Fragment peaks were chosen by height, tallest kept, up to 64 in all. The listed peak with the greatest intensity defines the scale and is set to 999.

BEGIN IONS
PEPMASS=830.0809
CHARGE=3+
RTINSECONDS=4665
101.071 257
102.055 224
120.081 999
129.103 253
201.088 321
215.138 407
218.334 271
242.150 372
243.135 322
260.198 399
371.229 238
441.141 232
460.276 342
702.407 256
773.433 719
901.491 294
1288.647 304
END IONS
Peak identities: 101.071 immonium Q, 102.055 immonium E, 129.103 y1-H2O, 201.088 internal AE, 215.138 a2, 242.150 internal QI, 243.135 b2, 260.198 y2, 371.229 y3-H2O, 460.276 y4, 702.407 y6, 773.433 y7, 901.491 y8
Candidate: LEGDSTDLSDQIAELQAQ[+0.9840]IAELK
Reliability: high
Not ruled out: none close
Mods: deamidation on Q18
Monoisotopic mass: 2487.2228 Da
Error: -0.8 ppm
Intensity explained: 71%
Bonds covered: 6 of 22
Neutral mass: 2487.221 Da
Order taken from the database: L1-E2, G3-L15, Q18-I19, A20-E21, L22-K23

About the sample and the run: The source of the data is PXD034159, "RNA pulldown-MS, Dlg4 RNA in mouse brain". The sample is from Mus musculus. The sample: material: brain lysate; extract: RNA pulldown eluate (biotin elution). Protein cleavage by trypsin. Measurements were performed with Q Exactive HF as the instrument.